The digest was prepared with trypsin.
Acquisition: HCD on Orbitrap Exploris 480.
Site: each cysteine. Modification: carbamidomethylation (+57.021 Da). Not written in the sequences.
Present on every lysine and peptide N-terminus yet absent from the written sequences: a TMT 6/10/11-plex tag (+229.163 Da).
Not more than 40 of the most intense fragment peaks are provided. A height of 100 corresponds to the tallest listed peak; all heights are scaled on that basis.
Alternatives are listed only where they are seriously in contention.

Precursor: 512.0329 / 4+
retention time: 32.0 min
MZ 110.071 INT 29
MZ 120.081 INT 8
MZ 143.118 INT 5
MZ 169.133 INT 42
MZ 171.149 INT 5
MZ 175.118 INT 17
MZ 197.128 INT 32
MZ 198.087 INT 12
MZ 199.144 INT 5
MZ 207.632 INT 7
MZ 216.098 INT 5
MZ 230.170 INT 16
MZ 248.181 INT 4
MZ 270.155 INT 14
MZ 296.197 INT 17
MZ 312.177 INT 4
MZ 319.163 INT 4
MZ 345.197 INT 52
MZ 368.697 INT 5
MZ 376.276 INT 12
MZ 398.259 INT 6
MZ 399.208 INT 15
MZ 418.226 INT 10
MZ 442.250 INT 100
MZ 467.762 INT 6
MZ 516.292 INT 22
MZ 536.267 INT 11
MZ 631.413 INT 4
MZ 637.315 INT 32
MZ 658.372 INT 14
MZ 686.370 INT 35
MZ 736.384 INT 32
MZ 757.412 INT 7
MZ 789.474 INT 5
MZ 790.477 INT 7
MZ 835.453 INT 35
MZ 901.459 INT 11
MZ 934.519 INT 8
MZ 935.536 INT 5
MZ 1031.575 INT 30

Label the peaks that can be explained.
m/z 175.118: y1
m/z 312.177: y2
m/z 399.208: y3
m/z 536.267: y4
m/z 637.315: y5
m/z 319.163: y5(2+)
m/z 736.384: y6
m/z 368.697: y6(2+)
m/z 835.453: y7
m/z 418.226: y7(2+)
m/z 934.519: y8
m/z 467.762: y8(2+)
m/z 1031.575: y9
m/z 516.292: y9(2+)
m/z 345.197: b1
m/z 442.250: b2
m/z 686.370: b4
m/z 757.412: b5
m/z 901.459: b7
m/z 658.372: a4
m/z 169.133: internal PV-CO
m/z 171.149: internal VV-CO
m/z 197.128: internal PV
m/z 198.087: internal ASG-H2O
m/z 199.144: internal VV
m/z 216.098: internal ASG
m/z 296.197: internal PVV
m/z 110.071: H immonium
m/z 120.081: F immonium
m/z 230.170: whole tag

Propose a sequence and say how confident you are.
1) DPPFASGLPVVVTHSHR, firm, 99%